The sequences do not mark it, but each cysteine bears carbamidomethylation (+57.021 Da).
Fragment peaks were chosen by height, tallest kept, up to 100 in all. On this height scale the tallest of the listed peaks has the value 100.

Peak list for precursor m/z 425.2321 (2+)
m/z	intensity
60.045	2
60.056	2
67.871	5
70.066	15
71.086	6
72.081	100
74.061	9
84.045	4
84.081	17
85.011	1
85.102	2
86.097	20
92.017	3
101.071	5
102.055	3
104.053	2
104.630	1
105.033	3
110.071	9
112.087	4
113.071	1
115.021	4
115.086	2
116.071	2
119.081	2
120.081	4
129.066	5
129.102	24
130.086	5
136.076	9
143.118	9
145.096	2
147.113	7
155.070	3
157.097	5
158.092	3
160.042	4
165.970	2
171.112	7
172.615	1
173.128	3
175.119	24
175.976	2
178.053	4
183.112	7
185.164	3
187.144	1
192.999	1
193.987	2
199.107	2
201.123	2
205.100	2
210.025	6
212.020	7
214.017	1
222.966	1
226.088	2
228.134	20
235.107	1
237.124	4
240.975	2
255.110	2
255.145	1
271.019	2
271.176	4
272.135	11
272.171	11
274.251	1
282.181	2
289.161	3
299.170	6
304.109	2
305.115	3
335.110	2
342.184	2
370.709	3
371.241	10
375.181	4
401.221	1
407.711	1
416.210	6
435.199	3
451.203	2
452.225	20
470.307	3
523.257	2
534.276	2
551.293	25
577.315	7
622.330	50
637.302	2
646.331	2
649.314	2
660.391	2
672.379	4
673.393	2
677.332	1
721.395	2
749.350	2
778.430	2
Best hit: AGVAVYNR
How sure: 0.99
Modified residues: none
Precursor error: -0.9 ppm
Share of listed intensity explained: 55%
Backbone bonds with an ion: 7 of 7
Neutral mass: 848.450 Da
Residues whose order the peaks leave open: none
Peak annotations: 175.12 = y1, 289.16 = y2, 452.23 = y3, 551.29 = y4, 622.33 = y5, 721.40 = y6, 778.43 = y7, 129.07 = b2, 228.13 = b3, 299.17 = b4, 158.09 = y1-NH3, 272.14 = y2-NH3, 435.20 = y3-NH3, 101.07 = a2, 271.18 = a4, 129.10 = GV-CO internal, 143.12 = VA-CO internal, 157.10 = GV internal, 171.11 = VA internal, 72.08 = immonium V, 112.09 = immonium R-NH3, 136.08 = immonium Y

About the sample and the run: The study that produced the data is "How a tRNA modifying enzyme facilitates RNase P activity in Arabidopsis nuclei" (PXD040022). organism=Nicotiana benthamiana. Experimental condition: material: leaves; extract: immunoprecipitation. The protease used was trypsin. Acquisition instrument: Q Exactive.